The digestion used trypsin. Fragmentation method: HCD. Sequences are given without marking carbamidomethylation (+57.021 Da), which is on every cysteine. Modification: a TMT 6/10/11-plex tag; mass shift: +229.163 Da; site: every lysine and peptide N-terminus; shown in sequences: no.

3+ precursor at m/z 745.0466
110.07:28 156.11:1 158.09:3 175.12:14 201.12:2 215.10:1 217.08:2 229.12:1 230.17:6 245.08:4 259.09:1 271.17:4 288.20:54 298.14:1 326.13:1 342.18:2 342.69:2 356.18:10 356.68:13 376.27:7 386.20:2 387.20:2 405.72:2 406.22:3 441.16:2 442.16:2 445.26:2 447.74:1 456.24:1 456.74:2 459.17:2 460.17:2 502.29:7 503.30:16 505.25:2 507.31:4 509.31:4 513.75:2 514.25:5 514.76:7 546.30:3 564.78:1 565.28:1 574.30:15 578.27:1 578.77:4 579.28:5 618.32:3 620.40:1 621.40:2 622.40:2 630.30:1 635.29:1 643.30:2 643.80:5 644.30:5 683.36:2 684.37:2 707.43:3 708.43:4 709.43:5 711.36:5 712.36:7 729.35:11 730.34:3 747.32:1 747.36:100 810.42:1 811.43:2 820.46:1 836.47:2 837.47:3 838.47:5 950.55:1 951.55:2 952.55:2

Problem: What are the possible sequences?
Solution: ASGEHVTDEEIESLMK (confidence 99%)

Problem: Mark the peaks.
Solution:
110.07: immonium H
230.17: intact tag
356.18: b5²⁺
376.27: y1
405.72: b6²⁺
445.26: b3
456.24: b7²⁺
507.31: y2
513.75: b8²⁺
546.30: a4
574.30: b4
578.27: b9²⁺
620.40: y3
683.36: a5
707.43: y4
711.36: b5
712.36: y10²⁺
810.42: b6
836.47: y5